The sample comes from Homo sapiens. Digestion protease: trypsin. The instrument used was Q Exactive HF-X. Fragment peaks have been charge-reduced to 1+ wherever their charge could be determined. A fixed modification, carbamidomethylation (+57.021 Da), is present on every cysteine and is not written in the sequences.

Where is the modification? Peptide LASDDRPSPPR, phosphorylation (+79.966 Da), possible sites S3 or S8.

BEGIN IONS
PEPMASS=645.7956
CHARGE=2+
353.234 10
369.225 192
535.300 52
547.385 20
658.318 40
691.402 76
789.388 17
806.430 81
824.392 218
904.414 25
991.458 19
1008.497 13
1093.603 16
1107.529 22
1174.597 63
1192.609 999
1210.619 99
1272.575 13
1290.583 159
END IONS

b6 at 658.318, y6 at 789.388 and y7 at 904.414 can be matched with the modification on S8, but not with it on S3. With the modification at S8, the peptide reads LASDDRPS[+79.9663]PPR.

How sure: 0.99
Matched peaks: 369.225 is y3, 789.388 is y6, 904.414 is y7, 658.318 is b6, 535.300 is y5-98, 691.402 is y6-98, 806.430 is y7-98, 1008.497 is y9-98, 824.392 is b8-98, 1290.583 is p